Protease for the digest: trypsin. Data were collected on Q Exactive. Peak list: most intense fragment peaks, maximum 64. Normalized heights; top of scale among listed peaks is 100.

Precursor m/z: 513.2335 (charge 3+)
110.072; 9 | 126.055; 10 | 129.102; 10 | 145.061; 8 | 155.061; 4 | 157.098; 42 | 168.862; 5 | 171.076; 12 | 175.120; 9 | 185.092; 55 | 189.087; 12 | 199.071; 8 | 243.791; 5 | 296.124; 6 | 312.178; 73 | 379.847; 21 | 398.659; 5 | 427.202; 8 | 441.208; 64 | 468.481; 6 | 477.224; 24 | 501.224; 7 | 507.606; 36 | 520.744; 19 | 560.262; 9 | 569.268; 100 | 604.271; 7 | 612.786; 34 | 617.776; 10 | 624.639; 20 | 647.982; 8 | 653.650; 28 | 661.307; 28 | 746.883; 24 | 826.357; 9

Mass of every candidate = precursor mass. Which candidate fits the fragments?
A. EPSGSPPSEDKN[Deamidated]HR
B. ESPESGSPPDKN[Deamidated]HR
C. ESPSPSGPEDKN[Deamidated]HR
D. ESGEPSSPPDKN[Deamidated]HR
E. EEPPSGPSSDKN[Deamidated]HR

C, peptide ESPSPSGPEDKN[Deamidated]HR.

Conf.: 99%
Fragment assignments: 110.072 [immonium H]; 145.061 [int(SG)]; 157.098 [int(SP-CO)]; 175.120 [y1]; 185.092 [int(SP)]; 189.087 [a2]; 199.071 [b2-H2O]; 296.124 [b3-H2O]; 312.178 [y2]; 427.202 [y3]; 441.208 [y12+++]; 477.224 [y8++]; 520.744 [y9++]; 560.262 [y10-H2O++]; 569.268 [y10++]; 604.271 [y11-NH3++]; 612.786 [y11++]; 661.307 [y12++]